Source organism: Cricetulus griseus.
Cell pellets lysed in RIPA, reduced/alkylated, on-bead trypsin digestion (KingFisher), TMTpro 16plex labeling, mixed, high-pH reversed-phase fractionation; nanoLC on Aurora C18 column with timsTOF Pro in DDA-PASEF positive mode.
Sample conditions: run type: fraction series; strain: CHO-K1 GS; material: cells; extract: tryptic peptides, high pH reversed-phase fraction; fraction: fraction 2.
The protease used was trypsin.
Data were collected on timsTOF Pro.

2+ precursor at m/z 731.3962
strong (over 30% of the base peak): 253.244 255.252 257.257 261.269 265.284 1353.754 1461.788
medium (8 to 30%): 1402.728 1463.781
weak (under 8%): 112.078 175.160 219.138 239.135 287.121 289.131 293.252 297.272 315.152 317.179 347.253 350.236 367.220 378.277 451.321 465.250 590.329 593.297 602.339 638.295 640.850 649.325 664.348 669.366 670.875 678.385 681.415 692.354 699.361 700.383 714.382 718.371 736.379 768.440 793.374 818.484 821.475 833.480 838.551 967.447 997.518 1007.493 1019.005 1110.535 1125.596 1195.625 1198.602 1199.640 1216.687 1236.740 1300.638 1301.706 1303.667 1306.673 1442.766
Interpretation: [+304.2071]-C[+57.0215]QTSTEK[+304.2071] [low, 45%]
Neutral mass: 1460.778 Da
Matched peaks:
| m/z | ion |
|---|---|
| 451.32 | y1 |
| 681.42 | y3 |
| 768.44 | y4 |
| 465.25 | b1 |
| 593.30 | b2 |
| 1461.79 | prec |